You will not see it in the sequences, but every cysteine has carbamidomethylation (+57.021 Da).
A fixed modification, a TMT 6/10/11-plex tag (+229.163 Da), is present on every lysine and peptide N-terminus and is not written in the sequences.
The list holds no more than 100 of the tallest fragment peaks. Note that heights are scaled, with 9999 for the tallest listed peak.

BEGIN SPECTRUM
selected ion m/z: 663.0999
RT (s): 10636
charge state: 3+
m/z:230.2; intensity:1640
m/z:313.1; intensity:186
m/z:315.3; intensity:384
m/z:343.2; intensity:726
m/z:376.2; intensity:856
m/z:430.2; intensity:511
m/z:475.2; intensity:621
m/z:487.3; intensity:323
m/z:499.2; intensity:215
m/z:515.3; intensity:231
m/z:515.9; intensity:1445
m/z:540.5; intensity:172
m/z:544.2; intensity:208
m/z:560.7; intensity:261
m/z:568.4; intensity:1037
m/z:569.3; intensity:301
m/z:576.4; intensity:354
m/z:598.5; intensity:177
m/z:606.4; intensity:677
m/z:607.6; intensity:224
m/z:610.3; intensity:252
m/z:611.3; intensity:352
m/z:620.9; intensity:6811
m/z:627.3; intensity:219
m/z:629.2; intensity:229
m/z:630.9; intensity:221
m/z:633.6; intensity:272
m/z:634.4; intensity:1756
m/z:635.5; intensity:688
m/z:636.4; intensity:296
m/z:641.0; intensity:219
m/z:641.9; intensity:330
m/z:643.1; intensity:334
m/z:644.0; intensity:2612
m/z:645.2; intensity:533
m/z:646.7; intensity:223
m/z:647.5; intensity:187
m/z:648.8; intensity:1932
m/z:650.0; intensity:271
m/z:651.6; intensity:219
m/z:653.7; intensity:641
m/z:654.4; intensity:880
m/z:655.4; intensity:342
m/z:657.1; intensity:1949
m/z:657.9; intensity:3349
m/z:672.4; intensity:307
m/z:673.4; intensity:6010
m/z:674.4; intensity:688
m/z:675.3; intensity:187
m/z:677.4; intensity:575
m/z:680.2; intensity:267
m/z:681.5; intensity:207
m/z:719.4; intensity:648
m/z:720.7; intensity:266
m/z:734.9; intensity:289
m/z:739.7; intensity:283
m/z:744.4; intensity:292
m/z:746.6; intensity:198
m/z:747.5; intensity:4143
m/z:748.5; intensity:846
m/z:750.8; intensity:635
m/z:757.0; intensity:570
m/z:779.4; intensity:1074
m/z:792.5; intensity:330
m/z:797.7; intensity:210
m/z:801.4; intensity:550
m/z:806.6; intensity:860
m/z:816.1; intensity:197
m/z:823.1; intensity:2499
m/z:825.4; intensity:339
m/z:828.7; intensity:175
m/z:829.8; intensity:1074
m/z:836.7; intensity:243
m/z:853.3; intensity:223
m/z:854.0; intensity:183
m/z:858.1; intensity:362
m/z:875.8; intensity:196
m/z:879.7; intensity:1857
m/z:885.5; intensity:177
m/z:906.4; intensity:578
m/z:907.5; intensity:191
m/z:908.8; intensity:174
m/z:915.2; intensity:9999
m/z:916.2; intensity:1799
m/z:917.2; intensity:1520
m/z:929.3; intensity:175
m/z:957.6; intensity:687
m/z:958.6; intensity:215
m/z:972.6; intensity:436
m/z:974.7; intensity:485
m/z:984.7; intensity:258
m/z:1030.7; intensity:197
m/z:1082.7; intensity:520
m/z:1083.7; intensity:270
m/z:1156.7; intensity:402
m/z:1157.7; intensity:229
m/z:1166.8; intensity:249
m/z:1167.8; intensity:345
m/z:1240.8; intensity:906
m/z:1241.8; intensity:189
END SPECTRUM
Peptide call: LSGFIPLKPTVK
Est. probability: 0.99
PTMs: only the fixed ones; Intensity explained: 48%; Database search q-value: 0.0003; Measured neutral mass: 1986.278 Da; Order not shown by the fragments: P6-L7
Matched peaks: 315.3 [a1] | 343.2 [b1] | 376.2 [y1] | 430.2 [b2] | 475.2 [y2] | 487.3 [b3] | 515.9 [y5(2+)] | 576.4 [y3] | 620.9 [y7(2+)] | 634.4 [b4] | 635.5 [b4 iso1] | 657.1 [p-H2O(3+)] | 657.9 [b8(2+)] | 673.4 [y4] | 674.4 [y4 iso1] | 677.4 [y8(2+)] | 747.5 [b5] | 748.5 [b5 iso1] | 757.0 [b10(2+)] | 779.4 [y10(2+)] | 806.6 [b11(2+)] | 823.1 [y11(2+)] | 957.6 [b7] | 958.6 [b7 iso1] | 1030.7 [y5] | 1240.8 [y7] | 1241.8 [y7 iso1]

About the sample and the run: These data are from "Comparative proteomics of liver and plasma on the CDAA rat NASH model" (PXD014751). In terms of species, the sample is from Rattus norvegicus. Conditions of this sample: strain: Han Wistar (RjHan:WI); time: 12 weeks on diet; diet: CDAA and CSAA animals mixed in one TMT plex. For digestion, trypsin was used. Spectra were recorded on Orbitrap Fusion Lumos using CID fragmentation. Fragment masses are of low resolution, good to about 0.5 m/z.